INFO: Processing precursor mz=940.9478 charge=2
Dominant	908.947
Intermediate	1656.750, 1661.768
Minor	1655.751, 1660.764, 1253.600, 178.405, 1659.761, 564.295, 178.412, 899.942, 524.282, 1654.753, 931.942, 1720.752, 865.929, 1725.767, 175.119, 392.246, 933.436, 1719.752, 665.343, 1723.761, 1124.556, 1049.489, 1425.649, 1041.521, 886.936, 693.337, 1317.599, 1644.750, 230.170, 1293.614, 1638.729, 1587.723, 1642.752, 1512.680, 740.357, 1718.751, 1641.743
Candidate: (tmtpro)-SGDEM(ox)TSLSEYVSR [very likely, 90%]
Formula: C71[13C]7H126N18[15N]2O31S
Calculated monoisotopic mass: 1879.8794 Da
Precursor mass error: +0.9 ppm
Explained intensity: 59%
Bond coverage: 7 of 13
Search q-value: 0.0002
Protein: Heat shock protein HSP 90-beta (HSP90AB1, P08238)
Residues: 462-475
Cleavage: one end was not made by the enzyme
Fragment annotation:
precursor-CH4SO^2+	908.95
y11-CH4SO	1253.60
b3	564.30
y4	524.28
precursor-H2O^2+	931.94
y1	175.12
b1	392.25
a4	665.34
y10-CH4SO	1124.56
y13-CH4SO	1425.65
y9	1041.52
b4	693.34
y11	1317.60
b10-CH4SO	1293.61
y6	740.36

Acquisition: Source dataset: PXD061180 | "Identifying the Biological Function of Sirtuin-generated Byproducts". Species: Homo sapiens. The proteins had been digested by trypsin. The instrument was Orbitrap Fusion Lumos, and the fragmentation method was HCD.